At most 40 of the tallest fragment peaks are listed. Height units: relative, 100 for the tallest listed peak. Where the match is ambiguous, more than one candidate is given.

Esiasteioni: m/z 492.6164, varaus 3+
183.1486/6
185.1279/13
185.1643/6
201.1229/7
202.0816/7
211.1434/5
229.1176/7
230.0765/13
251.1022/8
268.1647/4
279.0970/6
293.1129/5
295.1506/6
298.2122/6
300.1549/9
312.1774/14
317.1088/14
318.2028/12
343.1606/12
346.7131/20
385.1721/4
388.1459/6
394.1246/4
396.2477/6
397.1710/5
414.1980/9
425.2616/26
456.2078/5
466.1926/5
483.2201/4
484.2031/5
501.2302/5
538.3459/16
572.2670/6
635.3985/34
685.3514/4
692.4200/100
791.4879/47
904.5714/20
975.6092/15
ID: ASNDLALVGPIIHR
P(correct): 0.99
Other contenders: none
PTMs: none | Theoretical neutral mass: 1474.8256 Da | Precursor error: +1.2 ppm | Explained intensity: 91% | Bond coverage: 9 of 13 | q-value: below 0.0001 | Protein match: NLP/P60 family protein (CT0097, Q8KG71) | Position in protein: 140-153 | Neutral mass: 1474.827 Da
Peak assignments: 312.18 y2; 425.26 y3; 538.35 y4; 635.40 y5; 318.20 y5++; 692.42 y6; 346.71 y6++; 791.49 y7; 396.25 y7++; 904.57 y8; 975.61 y9; 388.15 b4; 501.23 b5; 572.27 b6; 685.35 b7; 295.15 y2-NH3; 483.22 b5-H2O; 484.20 b5-NH3; 183.15 int PI-CO; 185.13 int LA; 201.12 int DL-CO; 202.08 int SN; 211.14 int PI; 229.12 int DL; 230.08 int ND; 268.16 int GPI; 298.21 int LAL; 300.15 int DLA; 317.11 int SND; 343.16 int NDL; 414.20 int NDLA

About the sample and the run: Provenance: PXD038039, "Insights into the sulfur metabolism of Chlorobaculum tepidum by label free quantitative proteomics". Source species: Chlorobaculum tepidum TLS. Recorded for this sample: material: whole cell lysate; time: 40 hours post incubation. Digestion of the proteins employed trypsin. MS/MS fragmentation: HCD.